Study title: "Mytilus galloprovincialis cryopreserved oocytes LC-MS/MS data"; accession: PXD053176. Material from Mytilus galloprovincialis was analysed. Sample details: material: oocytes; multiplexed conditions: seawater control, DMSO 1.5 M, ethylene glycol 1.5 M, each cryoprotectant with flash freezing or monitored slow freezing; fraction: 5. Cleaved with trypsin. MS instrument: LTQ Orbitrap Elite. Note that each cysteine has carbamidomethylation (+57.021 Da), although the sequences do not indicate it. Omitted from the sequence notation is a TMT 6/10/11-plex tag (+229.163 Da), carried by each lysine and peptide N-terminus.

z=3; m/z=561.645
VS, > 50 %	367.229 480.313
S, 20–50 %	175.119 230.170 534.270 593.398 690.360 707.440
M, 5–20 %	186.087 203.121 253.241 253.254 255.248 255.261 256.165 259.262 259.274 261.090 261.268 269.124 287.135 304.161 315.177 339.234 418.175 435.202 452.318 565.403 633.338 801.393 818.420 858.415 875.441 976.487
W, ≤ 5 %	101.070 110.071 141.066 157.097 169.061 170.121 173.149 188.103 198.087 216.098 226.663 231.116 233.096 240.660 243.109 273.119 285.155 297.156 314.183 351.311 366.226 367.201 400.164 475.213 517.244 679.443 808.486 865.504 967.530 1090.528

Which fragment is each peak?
[(101.070, "imm. Q"), (110.071, "imm. H"), (157.097, "internal-GV"), (175.119, "y1"), (186.087, "internal-GQ"), (188.103, "internal-NT-CO"), (198.087, "internal-NT-H2O"), (203.121, "internal-VM-CO"), (216.098, "internal-NT"), (230.170, "cleaved tag"), (231.116, "internal-VM"), (233.096, "internal-ME-CO"), (240.660, "b2^2"), (243.109, "internal-GQG"), (256.165, "internal-GVV"), (261.090, "internal-ME"), (273.119, "internal-NTG"), (285.155, "internal-QGV"), (287.135, "y2-NH3"), (304.161, "y2"), (339.234, "a1"), (367.229, "b1"), (418.175, "y3-NH3"), (435.202, "y3"), (452.318, "a2"), (480.313, "b2"), (517.244, "y4-NH3"), (534.270, "y4"), (565.403, "a3"), (593.398, "b3"), (633.338, "y5"), (679.443, "a4"), (690.360, "y6"), (707.440, "b4"), (801.393, "y7-NH3"), (808.486, "b5"), (818.420, "y7"), (858.415, "y8-NH3"), (865.504, "b6"), (875.441, "y8"), (976.487, "y9"), (1090.528, "y10")]

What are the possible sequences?
HLLNTGQGVVMER
How sure: 0.99

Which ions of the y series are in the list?
y1, y2, y3, y4, y5, y6, y7, y8, y9 and y10.

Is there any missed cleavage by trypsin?
No missed sites.